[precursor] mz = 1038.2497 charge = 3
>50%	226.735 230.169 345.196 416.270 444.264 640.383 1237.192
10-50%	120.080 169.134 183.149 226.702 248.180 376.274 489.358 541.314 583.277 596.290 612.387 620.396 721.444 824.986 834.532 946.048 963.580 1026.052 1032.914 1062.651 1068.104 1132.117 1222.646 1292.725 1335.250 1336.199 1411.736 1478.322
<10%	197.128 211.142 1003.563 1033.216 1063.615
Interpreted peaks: 376.274 is y1, 489.358 is y2, 620.396 is y3, 721.444 is y4, 834.532 is y5, 963.580 is y6, 1062.651 is y7, 824.986 is y10²⁺, 946.048 is y12²⁺, 1003.563 is y13²⁺, 1132.117 is y15²⁺, 1237.192 is y17²⁺, 1335.250 is y19²⁺, 345.196 is b1, 444.264 is b2, 541.314 is b3, 640.383 is b4, 1222.646 is b9, 1026.052 is b14²⁺, 416.270 is a2, 612.387 is a4, 169.134 is internal VP-CO, 183.149 is internal PL-CO, 197.128 is internal VP, 211.142 is internal PL, 583.277 is internal PLQED, 230.169 is whole tag
Proposed peptides:
1. (tmt)-DVPVPLQEDIEK(tmt)NDVEITMLK(tmt) 99%
Mods: a TMT 6/10/11-plex tag on the N-terminus, a TMT 6/10/11-plex tag on K12 and a TMT 6/10/11-plex tag on K21
Monoisotopic mass: 3111.7346 Da
Precursor error: -2.3 ppm
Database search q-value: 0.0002
Precursor neutral mass: 3111.727 Da

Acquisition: Taxon: Arabidopsis thaliana. Sample details: material: whole seedlings. Digestion enzyme: trypsin. Mass spectrometer: Q Exactive. Fragmentation method: HCD.